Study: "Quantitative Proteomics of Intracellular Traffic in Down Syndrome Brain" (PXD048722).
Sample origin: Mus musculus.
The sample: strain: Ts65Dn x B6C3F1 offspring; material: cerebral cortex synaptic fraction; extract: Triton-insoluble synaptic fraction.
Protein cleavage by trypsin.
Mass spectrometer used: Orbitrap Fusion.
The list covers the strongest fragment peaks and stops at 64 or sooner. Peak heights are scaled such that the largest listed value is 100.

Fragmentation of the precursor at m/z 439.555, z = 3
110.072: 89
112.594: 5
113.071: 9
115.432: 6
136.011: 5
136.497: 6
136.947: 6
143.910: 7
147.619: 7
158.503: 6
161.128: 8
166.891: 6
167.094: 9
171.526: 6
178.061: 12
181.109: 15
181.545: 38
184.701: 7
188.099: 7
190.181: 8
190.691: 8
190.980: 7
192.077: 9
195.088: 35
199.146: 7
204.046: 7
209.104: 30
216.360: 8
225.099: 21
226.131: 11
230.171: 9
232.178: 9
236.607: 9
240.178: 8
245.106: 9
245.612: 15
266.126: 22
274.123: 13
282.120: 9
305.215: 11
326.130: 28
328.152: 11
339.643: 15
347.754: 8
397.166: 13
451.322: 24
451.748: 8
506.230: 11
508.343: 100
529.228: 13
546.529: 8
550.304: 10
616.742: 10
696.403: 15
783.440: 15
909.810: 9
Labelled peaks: {"451.322": "y1", "508.343": "y2", "696.403": "y4", "783.440": "y5", "326.130": "b3", "397.166": "b4", "339.643": "b7++", "451.748": "y6-H2O++", "266.126": "int(GHA)", "282.120": "int(HSG)", "110.072": "imm H", "305.215": "cleaved tag"}
Plausible peptides:
#1 MGHAHSGMGK[+304.2071] [99%]
PTMs: a TMTpro tag on K10; Calculated monoisotopic mass: 1315.6450 Da; Matched intensity: 43%; Bond coverage: 7 of 9; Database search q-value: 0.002; From protein: Synapsin-1 (Syn1, O88935); Species: Mus musculus; Neutral mass: 1315.643 Da